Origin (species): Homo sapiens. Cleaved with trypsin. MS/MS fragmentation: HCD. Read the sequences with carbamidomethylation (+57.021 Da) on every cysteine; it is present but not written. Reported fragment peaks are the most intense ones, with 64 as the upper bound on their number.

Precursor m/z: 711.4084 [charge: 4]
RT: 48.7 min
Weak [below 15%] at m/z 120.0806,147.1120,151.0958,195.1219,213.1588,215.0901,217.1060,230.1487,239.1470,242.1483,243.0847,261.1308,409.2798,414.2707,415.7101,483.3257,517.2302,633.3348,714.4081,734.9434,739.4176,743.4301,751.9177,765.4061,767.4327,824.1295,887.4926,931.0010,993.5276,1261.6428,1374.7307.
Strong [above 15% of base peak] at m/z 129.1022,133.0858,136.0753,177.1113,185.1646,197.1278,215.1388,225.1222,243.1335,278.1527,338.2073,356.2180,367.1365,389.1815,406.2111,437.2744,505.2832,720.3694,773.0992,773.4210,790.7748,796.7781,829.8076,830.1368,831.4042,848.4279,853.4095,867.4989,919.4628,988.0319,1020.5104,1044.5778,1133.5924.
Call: ELLVATKINSSAIKLQLTAQSQVQMK [very strong]
Modifications: none
Molecular formula: C124H220N34O39S
Theoretical neutral mass: 2841.5998 Da
Precursor mass error: +1.7 ppm
Cleavages seen: 22 of 25
Protein match: Menin (MEN1, O00255)
Residues: 563-588
Organism: Homo sapiens
Measured neutral mass: 2841.604 Da
Order not shown by the fragments: E1-L2, S11-I13
Peaks accounted for: y1-H2O = 129.1022, y1 = 147.1120, int. LV-CO = 185.1646, int. LV = 213.1588, a2 = 215.1388, b2-H2O = 225.1222, int. TK = 230.1487, int. LQ = 242.1483, b2 = 243.1335, y2 = 278.1527, b3-H2O = 338.2073, b3 = 356.2180, y3-NH3 = 389.1815, y3 = 406.2111, int. ATKI = 414.2707, y7-H2O²⁺ = 415.7101, b4-H2O = 437.2744, int. IKLQ = 483.3257, y4 = 505.2832, y5 = 633.3348, y6 = 720.3694, b14²⁺ = 734.9434, y20³⁺ = 739.4176, y13²⁺ = 751.9177, y21³⁺ = 773.0992, y22³⁺ = 796.7781, y23³⁺ = 829.8076, y23³⁺ isotope = 830.1368, y7-NH3 = 831.4042, y7 = 848.4279, y24³⁺ = 867.4989, y16²⁺ = 887.4926, y8 = 919.4628, y17²⁺ = 931.0010, y18²⁺ = 988.0319, y9 = 1020.5104, y19²⁺ = 1044.5778, y10 = 1133.5924, y11 = 1261.6428, y12 = 1374.7307